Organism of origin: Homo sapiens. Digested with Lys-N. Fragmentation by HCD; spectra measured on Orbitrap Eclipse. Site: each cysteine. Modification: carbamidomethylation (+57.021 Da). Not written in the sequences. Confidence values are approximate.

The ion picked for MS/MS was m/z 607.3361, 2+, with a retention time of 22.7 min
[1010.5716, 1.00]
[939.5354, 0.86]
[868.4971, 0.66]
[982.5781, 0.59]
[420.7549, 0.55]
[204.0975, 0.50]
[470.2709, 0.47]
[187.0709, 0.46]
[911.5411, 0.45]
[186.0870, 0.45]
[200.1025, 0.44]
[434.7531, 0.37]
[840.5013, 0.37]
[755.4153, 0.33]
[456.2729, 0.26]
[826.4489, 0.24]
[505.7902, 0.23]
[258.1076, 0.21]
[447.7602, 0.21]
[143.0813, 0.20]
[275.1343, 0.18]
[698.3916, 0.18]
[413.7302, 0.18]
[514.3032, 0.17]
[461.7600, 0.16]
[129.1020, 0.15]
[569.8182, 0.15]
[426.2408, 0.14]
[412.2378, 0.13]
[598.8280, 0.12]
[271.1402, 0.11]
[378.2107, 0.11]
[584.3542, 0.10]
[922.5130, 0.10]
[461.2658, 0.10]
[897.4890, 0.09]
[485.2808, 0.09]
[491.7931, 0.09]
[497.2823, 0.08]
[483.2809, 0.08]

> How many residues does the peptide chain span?
Residue count: 12.

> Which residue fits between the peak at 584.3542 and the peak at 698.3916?
Here the gap is 114.0374, a match for asparagine (N) with its residue mass of 114.0429.

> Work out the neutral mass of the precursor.
1212.658 Da, obtained as 2 × (m/z − 1.00728).

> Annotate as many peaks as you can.
204.0975 y2, 275.1343 y3, 485.2808 b4, 584.3542 b5, 698.3916 b6, 755.4153 b7, 378.2107 b7++, 868.4971 b8, 434.7531 b8++, 939.5354 b9, 470.2709 b9++, 1010.5716 b10, 505.7902 b10++, 569.8182 b11++, 186.0870 y2-H2O, 187.0709 y2-NH3, 258.1076 y3-NH3, 426.2408 b8-NH3++, 922.5130 b9-NH3, 461.2658 b9-H2O++, 461.7600 b9-NH3++, 840.5013 a8, 911.5411 a9, 982.5781 a10, 143.0813 int(AA), 200.1025 int(AQ), 271.1402 int(VNG)

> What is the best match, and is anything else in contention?
KRAEVNGLAAQG (confidence 99%)

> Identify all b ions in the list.
b4, b5, b6, b7, b8, b9, b10 and b11.

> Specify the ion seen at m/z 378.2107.
The peak at m/z 378.2107 comes from b7++, that is, the first 7 residues (KRAEVNG), charge 2+.